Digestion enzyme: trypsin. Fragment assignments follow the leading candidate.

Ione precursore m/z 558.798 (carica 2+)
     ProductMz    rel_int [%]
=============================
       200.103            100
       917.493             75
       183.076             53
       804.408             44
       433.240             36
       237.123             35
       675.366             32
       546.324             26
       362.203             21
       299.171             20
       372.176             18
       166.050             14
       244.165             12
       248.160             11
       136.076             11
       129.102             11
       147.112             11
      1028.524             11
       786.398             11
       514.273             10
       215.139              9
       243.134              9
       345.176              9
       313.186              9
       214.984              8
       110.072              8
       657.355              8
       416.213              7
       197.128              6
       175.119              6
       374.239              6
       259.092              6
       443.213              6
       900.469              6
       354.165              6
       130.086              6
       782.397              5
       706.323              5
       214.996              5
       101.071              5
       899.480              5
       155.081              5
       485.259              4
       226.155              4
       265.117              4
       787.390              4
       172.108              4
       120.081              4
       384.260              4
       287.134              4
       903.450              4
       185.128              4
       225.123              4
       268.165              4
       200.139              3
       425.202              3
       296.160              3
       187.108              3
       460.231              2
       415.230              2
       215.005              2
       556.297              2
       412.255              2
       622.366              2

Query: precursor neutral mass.
From (m/z − 1.00728) × 2 we get 1115.581 Da.

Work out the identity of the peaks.
147.112 y1; 248.160 y2; 362.203 y3; 433.240 y4; 546.324 y5; 675.366 y6; 804.408 y7; 917.493 y8; 200.103 b2; 313.186 b3; 129.102 y1-18; 130.086 y1-17; 345.176 y3-17; 415.230 y4-18; 416.213 y4-17; 657.355 y6-18; 786.398 y7-18; 787.390 y7-17; 899.480 y8-18; 900.469 y8-17; 1028.524 y9-17; 514.273 y9-18^2+; 183.076 b2-17; 296.160 b3-17; 425.202 b4-17; 172.108 a2; 185.128 int IA; 215.139 int LE-28; 225.123 int LE-18; 243.134 int LE; 259.092 int EE; 287.134 int ANT; 299.171 int IAN; 354.165 int LEE-18; 372.176 int LEE; 443.213 int EEIA; 485.259 int LEEI; 101.071 imm(Q)

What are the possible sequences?
#1 AQLEEIANTK (0.99)

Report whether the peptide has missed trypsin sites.
None were missed.

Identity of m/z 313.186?
The ion b3 accounts for m/z 313.186: the first 3 residues (AQL), charge 1+.

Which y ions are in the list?
y1, y2, y3, y4, y5, y6, y7 and y8.